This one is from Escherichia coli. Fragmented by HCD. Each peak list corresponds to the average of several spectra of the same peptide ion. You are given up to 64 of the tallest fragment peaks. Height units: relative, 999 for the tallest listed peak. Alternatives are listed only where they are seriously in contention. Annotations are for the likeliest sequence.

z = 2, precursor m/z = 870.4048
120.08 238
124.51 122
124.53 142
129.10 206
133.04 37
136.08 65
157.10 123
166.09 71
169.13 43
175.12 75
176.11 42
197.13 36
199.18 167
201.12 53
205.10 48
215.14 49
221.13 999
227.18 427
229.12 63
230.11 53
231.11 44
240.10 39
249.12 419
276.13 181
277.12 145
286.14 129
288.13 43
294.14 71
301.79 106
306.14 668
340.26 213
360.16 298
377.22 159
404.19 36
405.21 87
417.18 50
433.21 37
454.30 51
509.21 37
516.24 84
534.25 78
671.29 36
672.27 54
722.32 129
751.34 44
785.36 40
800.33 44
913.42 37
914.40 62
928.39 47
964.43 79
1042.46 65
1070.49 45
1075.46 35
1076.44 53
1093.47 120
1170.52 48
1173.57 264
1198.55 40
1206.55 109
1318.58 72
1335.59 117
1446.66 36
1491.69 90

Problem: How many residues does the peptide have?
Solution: 14 residues long.

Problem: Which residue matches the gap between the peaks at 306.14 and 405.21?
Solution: Measured gap 99.07 versus residue mass 99.07: a match to valine (V).

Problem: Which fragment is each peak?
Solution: 120.08 Imm-F; 129.10 internal GV-CO; 136.08 Imm-Y; 157.10 internal GV; 166.09 y1; 201.12 internal VE-CO; 205.10 internal FG; 221.13 a2; 229.12 internal VE; 231.11 b2-H2O; 249.12 b2; 276.13 y2-H2O; 277.12 y2-NH3; 286.14 internal GVE; 288.13 b3-H2O; 294.14 y2; 306.14 b3; 377.22 a4; 404.19 y3-H2O; 405.21 b4; 433.21 internal FGVE; 509.21 internal ENQH; 516.24 b5-H2O; 534.25 b5; 722.32 y5; 964.43 y7; 1075.46 y8-H2O; 1076.44 y8-NH3; 1093.47 y8; 1206.55 y9; 1335.59 y10; 1446.66 b12; 1491.69 y12

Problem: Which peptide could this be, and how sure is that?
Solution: TFGVEIENQHYQQF [secure, 99%]

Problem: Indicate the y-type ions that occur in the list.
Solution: y1, y2, y5, y7, y8, y9, y10 and y12.